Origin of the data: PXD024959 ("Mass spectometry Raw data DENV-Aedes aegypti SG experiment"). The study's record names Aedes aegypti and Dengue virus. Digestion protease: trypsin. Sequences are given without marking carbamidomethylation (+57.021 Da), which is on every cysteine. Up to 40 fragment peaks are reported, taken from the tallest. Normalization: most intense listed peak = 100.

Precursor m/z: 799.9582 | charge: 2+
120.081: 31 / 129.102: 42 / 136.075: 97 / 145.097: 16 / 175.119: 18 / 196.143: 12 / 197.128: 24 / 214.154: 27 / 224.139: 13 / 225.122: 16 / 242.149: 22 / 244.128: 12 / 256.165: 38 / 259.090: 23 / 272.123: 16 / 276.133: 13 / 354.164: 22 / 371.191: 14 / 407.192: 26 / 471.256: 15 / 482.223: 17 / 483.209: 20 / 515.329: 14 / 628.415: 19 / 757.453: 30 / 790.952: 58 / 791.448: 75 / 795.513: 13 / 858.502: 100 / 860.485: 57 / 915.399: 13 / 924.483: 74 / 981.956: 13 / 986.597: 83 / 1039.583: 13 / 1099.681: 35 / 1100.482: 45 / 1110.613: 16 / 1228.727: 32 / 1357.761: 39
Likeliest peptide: QLEELKTELLNLR (confidence 99%)
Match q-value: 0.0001 | Protein match: Large ribosomal subunit protein uL29 (AaeL_AAEL005629, Q0IFF0) | Location: 20-32 | Neutral mass: 1597.902 Da
Matched peaks:
120.081: 31 = n/a / 129.102: 42 = n/a / 136.075: 97 = n/a / 145.097: 16 = n/a / 175.119: 18 = y1 / 196.143: 12 = n/a / 197.128: 24 = n/a / 214.154: 27 = a2 / 224.139: 13 = b2-H2O / 225.122: 16 = b2-NH3 / 242.149: 22 = b2 / 244.128: 12 = n/a / 256.165: 38 = n/a / 259.090: 23 = internal EE / 272.123: 16 = n/a / 276.133: 13 = n/a / 354.164: 22 = b3-NH3 / 371.191: 14 = b3 / 407.192: 26 = n/a / 471.256: 15 = n/a / 482.223: 17 = b4-H2O / 483.209: 20 = b4-NH3 / 515.329: 14 = y4 / 628.415: 19 = y5 / 757.453: 30 = y6 / 790.952: 58 = p-H2O^2+ / 791.448: 75 = p-NH3^2+ / 795.513: 13 = n/a / 858.502: 100 = y7 / 860.485: 57 = n/a / 915.399: 13 = n/a / 924.483: 74 = n/a / 981.956: 13 = n/a / 986.597: 83 = y8 / 1039.583: 13 = n/a / 1099.681: 35 = y9 / 1100.482: 45 = n/a / 1110.613: 16 = n/a / 1228.727: 32 = y10 / 1357.761: 39 = y11